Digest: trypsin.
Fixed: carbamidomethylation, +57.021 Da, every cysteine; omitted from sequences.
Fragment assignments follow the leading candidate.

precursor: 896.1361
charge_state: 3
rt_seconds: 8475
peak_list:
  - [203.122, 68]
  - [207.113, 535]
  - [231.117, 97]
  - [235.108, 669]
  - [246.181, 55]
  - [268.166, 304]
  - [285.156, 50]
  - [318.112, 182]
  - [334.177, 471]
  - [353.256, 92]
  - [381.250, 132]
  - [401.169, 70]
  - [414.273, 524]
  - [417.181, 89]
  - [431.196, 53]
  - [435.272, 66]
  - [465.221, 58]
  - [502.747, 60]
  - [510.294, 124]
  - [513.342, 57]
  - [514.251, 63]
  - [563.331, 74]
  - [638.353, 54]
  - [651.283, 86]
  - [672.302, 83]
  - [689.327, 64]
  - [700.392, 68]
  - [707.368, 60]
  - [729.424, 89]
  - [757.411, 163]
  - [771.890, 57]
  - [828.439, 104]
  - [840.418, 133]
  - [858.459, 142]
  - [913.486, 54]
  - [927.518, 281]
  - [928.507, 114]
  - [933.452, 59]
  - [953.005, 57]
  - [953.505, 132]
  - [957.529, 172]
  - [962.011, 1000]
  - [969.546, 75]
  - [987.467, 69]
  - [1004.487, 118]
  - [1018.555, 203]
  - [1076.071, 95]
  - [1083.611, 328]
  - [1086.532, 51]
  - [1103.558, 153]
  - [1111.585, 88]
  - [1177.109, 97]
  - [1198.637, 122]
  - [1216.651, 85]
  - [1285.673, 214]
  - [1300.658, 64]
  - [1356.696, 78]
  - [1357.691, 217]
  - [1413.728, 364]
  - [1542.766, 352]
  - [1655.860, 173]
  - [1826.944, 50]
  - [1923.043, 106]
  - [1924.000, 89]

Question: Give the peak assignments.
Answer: 246.181 [y2 +VK], 414.273 [y4 +PA], 513.342 [y5 +V], 729.424 [y7 +SE], 858.459 [y8 +E], 957.529 [y9 +V], 1300.658 [y12 +DDI], 1357.691 [y13 +G], 689.327 [b6], 933.452 [b8 +PF], 1004.487 [b9 +A], 1103.558 [b10 +V], 1216.651 [b11 +L], 672.302 [b6-NH3], 987.467 [b9-NH3], 1086.532 [b10-NH3], 1198.637 [b11-H2O], 268.166 [internal VPA], 285.156 [internal IGN], 401.169 [internal LGDD]

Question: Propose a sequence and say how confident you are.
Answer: {"QFIGNEPFAVLLGDDIVESEVPAVK": "99%"}
Probably mixed in: SFVMADLPGLIEGASDGVGLGHQFLR (3+), giving 235.108 [b2], 334.177 [b3], 435.272 [y3], 465.221 [b4], 563.331 [y4], 651.283 [b6], 700.392 [y5], 757.411 [y6], 927.518 [y8], 1083.611 [y10], 1285.673 [y12], 1413.728 [y14], 1542.766 [y15], 1655.860 [y16]